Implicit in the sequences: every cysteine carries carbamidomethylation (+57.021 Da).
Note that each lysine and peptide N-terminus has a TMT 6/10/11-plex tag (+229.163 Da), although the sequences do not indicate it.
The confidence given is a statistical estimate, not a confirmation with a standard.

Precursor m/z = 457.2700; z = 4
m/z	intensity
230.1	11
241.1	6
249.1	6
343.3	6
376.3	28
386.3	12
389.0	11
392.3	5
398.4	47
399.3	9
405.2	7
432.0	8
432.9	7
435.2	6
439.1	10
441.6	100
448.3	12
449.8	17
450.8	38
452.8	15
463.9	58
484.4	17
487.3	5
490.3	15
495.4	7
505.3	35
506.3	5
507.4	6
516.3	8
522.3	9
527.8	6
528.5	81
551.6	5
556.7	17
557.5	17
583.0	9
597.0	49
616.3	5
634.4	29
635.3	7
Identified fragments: 376.3 -> y1, 505.3 -> y2, 634.4 -> y3, 386.3 -> y4^2, 450.8 -> y5^2, 343.3 -> b1, 463.9 -> b4^2, 528.5 -> b5^2, 597.0 -> b6^2, 398.4 -> b6^3, 441.6 -> b7^3, 487.3 -> y2-18, 616.3 -> y3-18, 452.8 -> precursor-18^4, 506.3 -> y2 M+1, 635.3 -> y3 M+1
Peptide: LPKEEHEEK (confidence 0.99)
PTMs: only the fixed ones
Calculated mass: 1825.0554 Da
Error: -2.5 ppm
Share of listed intensity explained: 69%
Backbone bonds with an ion: 6 of 8
Residues the ladder does not order: P2-E4

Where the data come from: Sample origin: Rattus norvegicus. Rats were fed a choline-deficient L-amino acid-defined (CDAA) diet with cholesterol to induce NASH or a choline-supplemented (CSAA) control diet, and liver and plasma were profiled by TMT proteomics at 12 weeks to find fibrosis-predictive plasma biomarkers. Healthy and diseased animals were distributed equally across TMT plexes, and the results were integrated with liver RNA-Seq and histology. Sample details: strain: Han Wistar (RjHan:WI); time: 12 weeks on diet; diet: CDAA and CSAA animals mixed in one TMT plex. Digestion: trypsin. These are CID spectra acquired on Orbitrap Fusion Lumos. Low-resolution MS/MS; allow 0.5 m/z on fragment masses.